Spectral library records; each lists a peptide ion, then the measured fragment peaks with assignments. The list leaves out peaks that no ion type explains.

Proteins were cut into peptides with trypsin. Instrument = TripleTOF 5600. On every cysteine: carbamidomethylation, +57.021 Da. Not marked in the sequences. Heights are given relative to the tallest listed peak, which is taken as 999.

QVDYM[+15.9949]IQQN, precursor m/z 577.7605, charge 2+
101.072	431	a1
133.062	617	y1
136.078	435	imm(Y)
244.091	820	y2-NH3
257.125	308	internal QQ
261.122	740	y2
343.159	370	b3
372.155	431	y3-NH3
389.177	558	y3
426.134	431	internal DYM[+15.9949]
489.194	370	b4-NH3
635.252	743	b5-H2O
636.233	635	b5-NH3
649.301	223	y5
653.264	999	b5
748.324	493	b6-H2O
749.315	247	b6-NH3
766.344	747	b6
830.401	247	b7-CH4SO
894.399	925	b7
994.471	247	a8
1022.453	493	b8
P(correct): 0.99

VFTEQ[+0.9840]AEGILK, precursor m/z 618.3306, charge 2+
102.055	65	imm(E)
120.081	308	imm(F)
129.102	80	y1-H2O
219.150	349	a2
247.142	358	b2
260.195	109	y2
300.155	94	internal EGI
430.303	195	y4
559.342	111	y5
559.786	139	y10-H2O²⁺
609.327	403	prec-H2O²⁺
630.380	179	y6
741.411	60	y7-H2O
759.423	269	y7
888.474	309	y8
971.518	73	y9-H2O
989.509	999	y9
1136.591	127	y10
P(correct): 0.99